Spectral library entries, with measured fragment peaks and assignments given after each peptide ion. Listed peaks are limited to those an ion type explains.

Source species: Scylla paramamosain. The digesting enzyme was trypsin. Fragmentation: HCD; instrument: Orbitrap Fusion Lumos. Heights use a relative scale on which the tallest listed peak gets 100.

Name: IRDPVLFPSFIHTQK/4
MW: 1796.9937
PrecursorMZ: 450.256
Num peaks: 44
110.071 20 Imm-H
120.081 100 Imm-F
129.102 8 y1-H2O
130.086 4 y1-NH3
147.113 5 y1
157.097 10 int. PS-CO
167.082 5 int. PS-H2O
185.092 9 int. PS
193.114 3 b3²⁺
207.113 5 int. SF-CO
230.113 4 int. TQ
235.108 3 int. SF
239.114 8 int. HT
251.150 5 int. IH
253.166 10 b2-NH3
257.160 4 y2-H2O
258.145 4 y2-NH3
270.192 6 b2
275.172 3 y2
314.150 7 int. FPS-H2O
332.160 9 int. FPS
367.173 3 int. HTQ
368.193 4 b3-NH3
376.219 10 y3
385.219 34 b3
398.218 3 int. FIH
430.734 3 y7²⁺
465.245 5 b4-NH3
470.255 3 y8-H2O²⁺
479.261 10 y8²⁺
482.272 19 b4
485.250 4 int. SFIH
495.267 11 y4-H2O
513.277 16 y4
553.345 34 a5
581.340 41 b5
582.303 4 int. PSFIH
626.361 8 y5
666.429 24 a6
694.424 24 b6
773.430 11 y6
842.450 6 y7-H2O
860.462 23 y7
957.513 6 y8
Match probability: 0.99